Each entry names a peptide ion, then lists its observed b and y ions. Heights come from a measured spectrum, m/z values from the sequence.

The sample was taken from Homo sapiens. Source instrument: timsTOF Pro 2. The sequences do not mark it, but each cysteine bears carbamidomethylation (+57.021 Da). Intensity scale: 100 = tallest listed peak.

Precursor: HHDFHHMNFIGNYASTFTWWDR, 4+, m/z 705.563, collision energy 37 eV
(275.125 15) b2, (331.656 27) y4^2
(390.152 15) b3, (406.173 25) b6^2
(476.225 11) y3, (528.714 39) b8^2
(537.220 20) b4, (602.249 49) b9^2
(658.791 20) b10^2, (662.305 34) y4
(674.279 22) b5, (687.301 43) b11^2
(744.323 100) b12^2, (763.352 39) y5
(811.338 32) b6, (825.855 32) b13^2
(861.373 15) b14^2, (904.889 25) b15^2
(910.421 48) y6, (942.379 7) b7
(1011.468 26) y7, (1056.422 14) b8
(1098.500 38) y8, (1169.537 11) y9
(1203.490 18) b9, (1373.596 16) b11

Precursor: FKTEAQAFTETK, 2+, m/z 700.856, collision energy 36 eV
(506.261 32) b4, (625.319 51) y5
(696.356 36) y6, (776.394 48) b7
(824.415 50) y7, (895.452 100) y8
(1125.542 36) y10

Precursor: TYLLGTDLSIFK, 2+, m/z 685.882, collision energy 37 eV
(294.181 100) y2, (378.202 54) b3
(548.308 37) b5, (823.456 16) y7
(880.477 41) y8, (993.562 24) y9
(1106.646 45) y10

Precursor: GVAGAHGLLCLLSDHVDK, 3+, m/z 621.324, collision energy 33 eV
(262.140 23) y2, (356.193 38) b5
(361.208 19) y3, (388.724 22) b9^2
(407.209 29) y7^2, (463.751 16) y8^2
(493.252 20) b6, (498.267 24) y4
(543.766 23) y9^2, (550.273 19) b7
(600.308 11) y10^2, (613.294 19) y5
(663.357 26) b8, (685.361 24) y12^2
(700.326 42) y6, (751.383 31) b15^2
(753.890 32) y13^2, (776.441 90) b9
(789.409 23) y14^2, (813.410 56) y7
(817.920 21) y15^2, (853.438 100) y16^2
(858.430 42) b17^2, (926.494 31) y8
(936.472 63) b10, (1049.556 27) b11
(1086.525 21) y9, (1162.640 12) b12
(1199.609 15) y10, (1369.714 3) y12

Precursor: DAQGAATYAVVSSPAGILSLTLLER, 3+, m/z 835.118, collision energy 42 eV
(443.188 62) b5, (530.330 72) y4
(615.273 12) b7, (631.377 74) y5
(641.890 100) y12^2, (744.461 51) y6
(831.493 92) y7, (849.374 32) b9
(944.578 21) y8, (948.442 35) b10
(1185.720 65) y11, (1282.773 50) y12

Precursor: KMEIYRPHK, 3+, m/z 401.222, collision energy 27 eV
(381.224 24) y3, (407.240 76) y6^2
(459.747 51) b7^2, (471.761 76) y7^2
(528.276 61) b8^2, (537.282 72) y8^2
(537.326 61) y4, (700.389 79) y5
(813.473 100) y6, (942.516 68) y7

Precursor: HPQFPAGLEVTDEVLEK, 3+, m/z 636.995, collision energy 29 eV
(276.155 45) y2, (339.672 48) b6^2
(368.182 56) b7^2, (466.750 31) y8^2
(489.246 52) b9^2, (510.246 40) b4
(617.350 35) y5, (678.336 37) b6
(732.377 29) y6, (735.357 100) b7
(833.425 5) y7, (848.441 48) b8
(932.494 37) y8, (977.484 43) b9
(1061.536 36) y9, (1076.552 26) b10

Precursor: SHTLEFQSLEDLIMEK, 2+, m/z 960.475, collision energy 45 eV
(326.146 100) b3, (407.196 89) y3
(520.280 47) y4, (568.273 51) b5
(633.364 29) y5, (715.341 52) b6
(748.391 56) y6, (843.400 54) b7
(930.432 63) b8, (990.518 37) y8
(1043.516 25) b9, (1077.550 51) y9
(1172.558 95) b10, (1205.608 63) y10
(1287.585 66) b11, (1352.677 42) y11
(1400.669 23) b12, (1481.719 9) y12
(1513.753 31) b13